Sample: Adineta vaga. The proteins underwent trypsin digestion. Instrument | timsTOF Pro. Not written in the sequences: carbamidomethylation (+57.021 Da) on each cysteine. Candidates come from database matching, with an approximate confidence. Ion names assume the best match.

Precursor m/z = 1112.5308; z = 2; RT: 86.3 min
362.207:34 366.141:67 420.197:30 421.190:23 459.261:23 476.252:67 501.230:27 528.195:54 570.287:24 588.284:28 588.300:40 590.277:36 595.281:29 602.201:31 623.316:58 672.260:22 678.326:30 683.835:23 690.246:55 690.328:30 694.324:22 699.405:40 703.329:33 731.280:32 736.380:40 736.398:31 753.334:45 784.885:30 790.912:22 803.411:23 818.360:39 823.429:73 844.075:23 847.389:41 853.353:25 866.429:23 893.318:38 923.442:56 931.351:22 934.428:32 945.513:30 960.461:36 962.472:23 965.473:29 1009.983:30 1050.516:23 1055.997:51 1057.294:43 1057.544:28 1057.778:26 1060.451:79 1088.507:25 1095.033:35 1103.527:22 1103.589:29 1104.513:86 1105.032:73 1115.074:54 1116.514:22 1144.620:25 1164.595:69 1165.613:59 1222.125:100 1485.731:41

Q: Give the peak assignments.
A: [(362.207, "y4"), (476.252, "y5"), (623.316, "y6"), (736.398, "y7"), (823.429, "y8"), (1164.595, "y11"), (1055.997, "y19^2+"), (459.261, "b4"), (588.300, "b5"), (703.329, "b6"), (1060.451, "b9"), (1050.516, "y10-17"), (570.287, "b5-18"), (1103.527, "prec-18^2+")]

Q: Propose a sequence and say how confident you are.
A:
  LPFTEDNDQPMLSLFNGTGK	99%